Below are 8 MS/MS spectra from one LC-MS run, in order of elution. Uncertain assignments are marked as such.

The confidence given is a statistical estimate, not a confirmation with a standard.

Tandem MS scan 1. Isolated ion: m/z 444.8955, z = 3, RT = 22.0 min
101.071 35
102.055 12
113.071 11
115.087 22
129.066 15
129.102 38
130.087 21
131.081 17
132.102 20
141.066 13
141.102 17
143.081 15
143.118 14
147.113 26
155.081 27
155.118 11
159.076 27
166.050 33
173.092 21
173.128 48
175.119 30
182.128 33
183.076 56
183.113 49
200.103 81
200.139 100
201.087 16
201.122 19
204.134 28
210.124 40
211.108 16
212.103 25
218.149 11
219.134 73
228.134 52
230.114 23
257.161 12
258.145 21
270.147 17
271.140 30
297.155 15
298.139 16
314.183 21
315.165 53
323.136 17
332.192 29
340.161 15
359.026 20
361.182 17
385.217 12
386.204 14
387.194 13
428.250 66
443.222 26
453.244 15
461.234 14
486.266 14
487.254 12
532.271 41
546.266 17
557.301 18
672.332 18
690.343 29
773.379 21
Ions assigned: 200.10 -> b2 | 183.08 -> b2-NH3 | 532.27 -> y4 | 129.10 -> y1-H2O | 101.07 -> immonium Q | 271.14 -> b3 | 690.34 -> y6 | 443.22 -> y3-H2O | 147.11 -> y1 | 212.10 -> internal-AAS-H2O | 230.11 -> internal-AAS | 773.38 -> y7-H2O | 258.15 -> y2-NH3 | 130.09 -> y1-NH3 | 672.33 -> y6-H2O | 461.23 -> y3 | 387.19 -> y7-H2O(2+) | 257.16 -> y2-H2O | 487.25 -> y9-H2O(2+)
Best hit: AQAASLTGTAE(+57.02)QK
Posterior probability: 45%
Competing matches: none of these, probability 55%

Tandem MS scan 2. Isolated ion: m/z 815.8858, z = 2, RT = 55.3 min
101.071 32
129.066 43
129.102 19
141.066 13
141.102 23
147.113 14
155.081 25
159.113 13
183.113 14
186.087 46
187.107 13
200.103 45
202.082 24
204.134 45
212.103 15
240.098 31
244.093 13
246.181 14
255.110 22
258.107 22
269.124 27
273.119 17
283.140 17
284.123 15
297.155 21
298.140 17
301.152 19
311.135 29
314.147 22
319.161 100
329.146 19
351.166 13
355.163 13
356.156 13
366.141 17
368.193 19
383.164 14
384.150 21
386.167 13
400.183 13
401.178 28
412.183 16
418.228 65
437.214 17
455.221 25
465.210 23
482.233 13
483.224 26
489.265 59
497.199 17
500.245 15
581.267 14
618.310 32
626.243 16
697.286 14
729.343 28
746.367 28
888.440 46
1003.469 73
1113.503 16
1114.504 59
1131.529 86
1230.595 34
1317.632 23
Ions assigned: 319.16 -> y2 | 1131.53 -> y10 | 1003.47 -> y9 | 418.23 -> y3 | 1114.50 -> y10-NH3 | 489.27 -> y4 | 888.44 -> y8 | 186.09 -> internal-AN | 200.10 -> b3 | 129.07 -> b2 | 1230.60 -> y11 | 618.31 -> y5 | 101.07 -> a2 | 240.10 -> internal-QE-H2O | 311.14 -> internal-AQE-H2O | 729.34 -> y6-NH3 | 401.18 -> b5 | 746.37 -> y6 | 483.22 -> b6-NH3 | 202.08 -> internal-NS | 1317.63 -> y12 | 258.11 -> internal-QE | 314.15 -> b4 | 255.11 -> internal-ANS-H2O | 384.15 -> b5-NH3 | 301.15 -> y2-H2O | 329.15 -> internal-AQE | 129.10 -> y1-H2O | 273.12 -> internal-ANS | 500.25 -> b6 | 383.16 -> b5-H2O | 147.11 -> y1 | 159.11 -> internal-SV-CO | 386.17 -> internal-QDAA | 244.09 -> internal-QD | 187.11 -> internal-SV | 482.23 -> b6-H2O | 400.18 -> internal-AAQE
Best hit: GAANSVQDAAQEAVD(+57.02)K
Posterior probability: 60%
Competing matches: GAANSVQDAAQEAVDK(+57.02), probability 10%; none of these, probability 30%
Same sequence; the site is what is uncertain.

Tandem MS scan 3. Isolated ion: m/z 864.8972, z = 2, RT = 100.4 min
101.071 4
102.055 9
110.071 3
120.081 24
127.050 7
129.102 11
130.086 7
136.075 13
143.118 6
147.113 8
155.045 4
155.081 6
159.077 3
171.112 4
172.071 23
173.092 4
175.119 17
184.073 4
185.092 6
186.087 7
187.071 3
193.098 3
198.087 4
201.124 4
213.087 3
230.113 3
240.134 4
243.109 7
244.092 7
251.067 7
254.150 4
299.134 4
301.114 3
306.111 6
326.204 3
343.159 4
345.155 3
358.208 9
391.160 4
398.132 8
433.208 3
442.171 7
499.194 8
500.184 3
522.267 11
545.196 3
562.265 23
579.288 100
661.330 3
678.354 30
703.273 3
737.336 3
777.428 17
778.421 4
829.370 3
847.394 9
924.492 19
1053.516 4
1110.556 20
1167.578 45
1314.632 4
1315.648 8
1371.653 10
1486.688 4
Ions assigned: nothing assigned
Best hit: none found

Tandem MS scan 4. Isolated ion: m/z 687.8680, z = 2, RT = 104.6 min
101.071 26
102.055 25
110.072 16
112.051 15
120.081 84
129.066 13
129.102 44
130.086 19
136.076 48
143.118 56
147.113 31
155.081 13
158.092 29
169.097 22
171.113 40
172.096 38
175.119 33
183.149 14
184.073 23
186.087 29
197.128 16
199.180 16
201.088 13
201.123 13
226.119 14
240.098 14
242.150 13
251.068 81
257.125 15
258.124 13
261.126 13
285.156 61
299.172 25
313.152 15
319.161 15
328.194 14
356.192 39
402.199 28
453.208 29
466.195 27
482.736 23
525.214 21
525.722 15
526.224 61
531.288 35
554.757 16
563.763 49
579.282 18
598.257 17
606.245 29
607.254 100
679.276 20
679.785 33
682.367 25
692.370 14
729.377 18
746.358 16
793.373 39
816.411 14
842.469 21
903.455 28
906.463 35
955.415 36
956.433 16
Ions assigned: 285.16 -> b3 | 143.12 -> a2 | 129.10 -> y1-H2O | 171.11 -> b2 | 356.19 -> b4 | 793.37 -> y6 | 906.46 -> y7 | 147.11 -> y1 | 402.20 -> y3-CH4SO | 466.20 -> y3 | 299.17 -> internal-NAL | 130.09 -> y1-NH3 | 729.38 -> y6-CH4SO | 579.28 -> y4 | 319.16 -> y2
Best hit: AVNALLDVIM(+15.99)D(+57.02)K
Posterior probability: 75%
Competing matches: none of these, probability 25%

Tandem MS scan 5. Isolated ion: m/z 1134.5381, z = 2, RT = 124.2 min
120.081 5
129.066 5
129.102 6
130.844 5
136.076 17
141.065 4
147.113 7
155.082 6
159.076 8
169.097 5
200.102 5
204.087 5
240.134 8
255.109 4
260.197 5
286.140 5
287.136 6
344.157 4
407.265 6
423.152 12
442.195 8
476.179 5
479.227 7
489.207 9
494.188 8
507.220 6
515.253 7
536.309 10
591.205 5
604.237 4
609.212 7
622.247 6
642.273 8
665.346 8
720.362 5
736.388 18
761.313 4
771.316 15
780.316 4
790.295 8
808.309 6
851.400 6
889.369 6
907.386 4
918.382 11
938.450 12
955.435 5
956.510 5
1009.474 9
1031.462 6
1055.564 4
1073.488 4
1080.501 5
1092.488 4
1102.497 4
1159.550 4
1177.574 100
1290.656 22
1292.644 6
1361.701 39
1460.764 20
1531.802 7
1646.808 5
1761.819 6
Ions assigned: 1177.57 -> y11 | 1361.70 -> y13 | 1290.66 -> y12 | 1460.76 -> y14 | 736.39 -> y6 | 136.08 -> immonium Y | 938.45 -> y8 | 423.15 -> internal-SGYD | 536.31 -> y4 | 1009.47 -> y9 | 489.21 -> b6-H2O | 240.13 -> internal-PAA | 665.35 -> y5 | 159.08 -> internal-AS | 442.20 -> internal-PAASD | 790.30 -> b9-H2O | 479.23 -> a6 | 1531.80 -> y15 | 147.11 -> y1 | 287.14 -> b4 | 407.27 -> y3 | 507.22 -> b6 | 622.25 -> b7 | 129.10 -> y1-H2O | 808.31 -> b9 | 889.37 -> b10-H2O | 129.07 -> b2 | 169.10 -> internal-PA | 1646.81 -> y16 | 286.14 -> internal-N(+0.98)AV | 200.10 -> b3 | 120.08 -> immonium F | 260.20 -> y2 | 344.16 -> b5 | 141.07 -> internal-AS-H2O | 1073.49 -> b12-H2O | 604.24 -> b7-H2O | 907.39 -> b10 | 1159.55 -> y11-H2O | 780.32 -> a9
Best hit: GAASGYDN(+0.98)AVALPAASDAEEFLK
Posterior probability: 99%
Mods: deamidation on N8 | Share of listed intensity explained: 75% | Order not shown by the fragments: G1-A2, P13-A14, S16-D17

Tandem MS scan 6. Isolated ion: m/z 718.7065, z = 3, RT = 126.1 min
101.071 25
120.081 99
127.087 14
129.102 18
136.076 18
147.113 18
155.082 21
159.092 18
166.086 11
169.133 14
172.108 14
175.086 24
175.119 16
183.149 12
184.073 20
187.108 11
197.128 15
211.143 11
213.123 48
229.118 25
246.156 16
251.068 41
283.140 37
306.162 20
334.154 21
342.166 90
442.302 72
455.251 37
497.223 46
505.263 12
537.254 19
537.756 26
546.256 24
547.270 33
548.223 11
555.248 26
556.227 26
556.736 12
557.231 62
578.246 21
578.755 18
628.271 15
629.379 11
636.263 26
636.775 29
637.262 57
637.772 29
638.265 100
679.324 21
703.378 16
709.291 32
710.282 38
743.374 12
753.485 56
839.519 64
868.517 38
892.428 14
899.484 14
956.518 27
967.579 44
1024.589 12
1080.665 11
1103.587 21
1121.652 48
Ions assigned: 839.52 -> y7 | 1121.65 -> y10 | 967.58 -> y8 | 101.07 -> immonium Q | 1024.59 -> y9 | 629.38 -> y5
Best hit: VM(+15.99)AENGDSVLPGQPLMIIRP via the M+1 peak
Posterior probability: 50%
Competing matches: VM(+15.99)AEN(+0.98)GDSVLPGQPLMIIRP, probability 25%; none of these, probability 25%
A deamidated peptide is hard to tell from a heavier isotope of the unmodified one.

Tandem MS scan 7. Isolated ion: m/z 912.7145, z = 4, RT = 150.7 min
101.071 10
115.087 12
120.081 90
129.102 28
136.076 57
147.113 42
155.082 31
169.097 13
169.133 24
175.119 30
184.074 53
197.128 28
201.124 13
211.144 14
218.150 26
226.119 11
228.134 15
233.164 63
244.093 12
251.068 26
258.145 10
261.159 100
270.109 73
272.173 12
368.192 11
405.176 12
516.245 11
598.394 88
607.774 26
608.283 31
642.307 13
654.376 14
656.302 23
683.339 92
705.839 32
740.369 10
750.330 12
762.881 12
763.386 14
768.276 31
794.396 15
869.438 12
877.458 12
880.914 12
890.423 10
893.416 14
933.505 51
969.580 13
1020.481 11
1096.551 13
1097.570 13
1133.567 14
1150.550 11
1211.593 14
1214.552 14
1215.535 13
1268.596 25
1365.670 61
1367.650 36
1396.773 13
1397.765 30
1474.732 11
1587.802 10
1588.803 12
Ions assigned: 261.16 -> b2 | 683.34 -> y13(2+) | 120.08 -> immonium F | 598.39 -> y6 | 270.11 -> internal-PGD | 233.16 -> a2 | 1365.67 -> y13 | 136.08 -> immonium Y | 933.51 -> y9 | 147.11 -> y1 | 155.08 -> internal-PG | 197.13 -> internal-PV | 129.10 -> y1-H2O | 218.15 -> y2 | 169.13 -> internal-PV-CO | 228.13 -> internal-IN | 794.40 -> b14(2+) | 211.14 -> internal-LP | 1133.57 -> b21-NH3(2+) | 1211.59 -> y11 | 201.12 -> y2-NH3
Best hit: LFLPGGLM(+15.99)DRDEINPVLN(+0.98)GTLPGDYGYDPLGLAK
Posterior probability: 70%
Competing matches: LFLPGGLM(+15.99)DRDEINPVLNGTLPGDYGYDPLGLAK via the M+1 peak, probability 15%; none of these, probability 15%
A deamidated peptide is hard to tell from a heavier isotope of the unmodified one.

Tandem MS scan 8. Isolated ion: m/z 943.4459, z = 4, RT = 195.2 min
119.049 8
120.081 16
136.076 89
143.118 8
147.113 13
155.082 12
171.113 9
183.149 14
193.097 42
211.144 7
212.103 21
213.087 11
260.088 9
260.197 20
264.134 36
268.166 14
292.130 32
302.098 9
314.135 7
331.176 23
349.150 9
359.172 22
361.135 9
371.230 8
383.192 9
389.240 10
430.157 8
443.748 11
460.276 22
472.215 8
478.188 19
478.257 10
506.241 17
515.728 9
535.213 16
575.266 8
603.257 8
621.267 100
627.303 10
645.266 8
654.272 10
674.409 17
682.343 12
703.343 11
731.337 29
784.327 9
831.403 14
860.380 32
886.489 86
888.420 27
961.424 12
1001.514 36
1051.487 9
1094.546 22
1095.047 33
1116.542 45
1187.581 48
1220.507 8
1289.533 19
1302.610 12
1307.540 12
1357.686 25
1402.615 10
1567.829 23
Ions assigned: 621.27 -> internal-PGGFFD | 136.08 -> immonium Y | 886.49 -> y8 | 1187.58 -> y11 | 1116.54 -> y10 | 193.10 -> a1 | 264.13 -> a2 | 1001.51 -> y9 | 1095.05 -> y21(2+)+i | 292.13 -> b2 | 860.38 -> b8 | 731.34 -> b7 | 888.42 -> y35(4+) | 1357.69 -> y13 | 1567.83 -> y15 | 359.17 -> internal-PGGF | 1094.55 -> y21(2+) | 460.28 -> y4 | 212.10 -> internal-PGG | 260.20 -> y2 | 1289.53 -> b13-H2O | 674.41 -> y6 | 506.24 -> internal-PGGFF | 120.08 -> immonium F | 535.21 -> b5 | 183.15 -> internal-PL-CO | 268.17 -> internal-PLG | 147.11 -> y1 | 961.42 -> b9 | 155.08 -> internal-GP | 1307.54 -> b13 | 213.09 -> internal-DP | 443.75 -> y8(2+) | 703.34 -> a7 | 1402.62 -> b14-H2O | 389.24 -> y3 | 627.30 -> internal-PDTLAE | 260.09 -> internal-SGD | 349.15 -> b3 | 302.10 -> internal-ADD | 361.14 -> internal-TSGD | 383.19 -> internal-EGPV | 171.11 -> internal-LG | 143.12 -> internal-LG-CO | 1220.51 -> b12 | 371.23 -> y3-H2O | 314.14 -> internal-PDT | 211.14 -> internal-PL
Best hit: (+57.02)-YAGEGPVETSGDSLYPGGFFDPLGLADDPDTLAELK
Posterior probability: 70%
Competing matches: none of these, probability 30%

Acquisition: The analysed material came from Chlorella vulgaris. Conditions of this sample: material: whole cells; treatment: spark discharge; extract: pellet; time: directly processed. enzyme=trypsin. These are HCD spectra acquired on Q Exactive.